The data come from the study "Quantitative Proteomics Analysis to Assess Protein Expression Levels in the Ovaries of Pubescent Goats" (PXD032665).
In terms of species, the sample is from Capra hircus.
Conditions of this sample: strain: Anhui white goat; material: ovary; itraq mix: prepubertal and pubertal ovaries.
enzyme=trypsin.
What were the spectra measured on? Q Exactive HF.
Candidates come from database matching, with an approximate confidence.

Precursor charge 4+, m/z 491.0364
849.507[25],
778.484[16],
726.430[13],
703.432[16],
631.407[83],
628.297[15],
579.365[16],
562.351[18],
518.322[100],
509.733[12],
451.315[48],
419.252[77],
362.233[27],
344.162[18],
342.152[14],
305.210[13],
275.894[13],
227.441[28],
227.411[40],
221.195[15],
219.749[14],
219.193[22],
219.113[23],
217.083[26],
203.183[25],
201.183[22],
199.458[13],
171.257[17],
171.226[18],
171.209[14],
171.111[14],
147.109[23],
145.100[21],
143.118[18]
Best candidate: (itraq8)-GGVLFAVTDAFQK(itraq8) (prob. 0.99)
Chemical formula: C77[13C]14H145N21[15N]2O24 | Calculated monoisotopic mass: 1960.1243 Da | Backbone bonds with an ion: 7 of 12 | Precursor neutral mass: 1960.116 Da
Assigned peaks: AV-CO internal 143.118, AV internal 171.111, TD internal 217.083, FA internal 219.113, cleaved tag 305.210, b1 362.233, b2 419.252, y1 451.315, b3 518.322, y2-NH3 562.351, b4 631.407, b5 778.484, b6 849.507